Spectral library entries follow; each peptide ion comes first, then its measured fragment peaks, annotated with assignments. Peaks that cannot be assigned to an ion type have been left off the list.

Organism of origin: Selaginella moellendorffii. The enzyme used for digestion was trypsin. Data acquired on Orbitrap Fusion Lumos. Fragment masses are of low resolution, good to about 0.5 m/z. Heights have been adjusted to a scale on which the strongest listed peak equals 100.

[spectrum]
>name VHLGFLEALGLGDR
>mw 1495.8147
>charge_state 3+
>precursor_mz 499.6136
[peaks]
290.24,4% <y2>
347.27,32% <y3>
434.49,21% <b8^2>
460.32,12% <y4>
461.36,3% <y4+i>
491.00,100% <b9^2>
517.41,56% <y5>
518.37,13% <y5+i>
519.53,24% <b10^2>
576.15,61% <b11^2>
604.66,11% <b12^2>
701.53,2% <y7>
867.68,11% <b8>
ID confidence: very strong, 99%

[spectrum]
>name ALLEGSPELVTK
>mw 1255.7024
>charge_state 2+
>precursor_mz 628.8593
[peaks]
298.34,9% <b3>
427.37,20% <b4>
442.51,6% <y4-H2O>
484.42,9% <b5>
537.07,100% <y10^2>
553.40,9% <b6-H2O>
571.43,27% <b6>
619.83,80% <prec-H2O^2>
686.61,41% <y6>
687.59,13% <y6+i>
773.64,21% <y7>
774.80,8% <y7+i>
830.67,85% <y8>
831.67,32% <y8+i>
910.69,8% <b9>
959.72,55% <y9>
960.72,24% <y9+i>
1009.75,26% <b10>
1010.76,16% <b10+i>
1072.82,29% <y10>
1073.77,9% <y10+i>
1110.85,8% <b11>
ID confidence: very strong, 99%

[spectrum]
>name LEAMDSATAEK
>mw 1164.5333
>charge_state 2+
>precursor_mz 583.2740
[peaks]
215.24,3% <a2>
243.22,5% <b2>
560.47,4% <b5>
574.60,100% <prec-H2O^2>
606.54,2% <y6>
721.54,8% <y7>
722.54,2% <y7+i>
852.62,5% <y8>
923.66,33% <y9>
924.58,13% <y9+i>
ID confidence: very strong, 99%

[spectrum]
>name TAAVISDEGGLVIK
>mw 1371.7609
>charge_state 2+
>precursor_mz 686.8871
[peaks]
343.31,15% <b4>
359.34,18% <y3>
456.40,14% <b5>
586.59,13% <y6>
658.56,11% <b7>
678.03,70% <prec-H2O^2>
715.63,12% <y7>
830.67,29% <y8>
831.81,10% <y8+i>
844.75,10% <b9>
917.72,100% <y9>
918.72,26% <y9+i>
996.75,15% <b11-H2O>
997.89,11% <b11-H2O+i>
1014.77,14% <b11>
1030.82,86% <y10>
1031.78,29% <y10+i>
1113.85,16% <b12>
1129.91,19% <y11>
1200.97,11% <y12>
1226.89,14% <b13>
ID confidence: very strong, 99%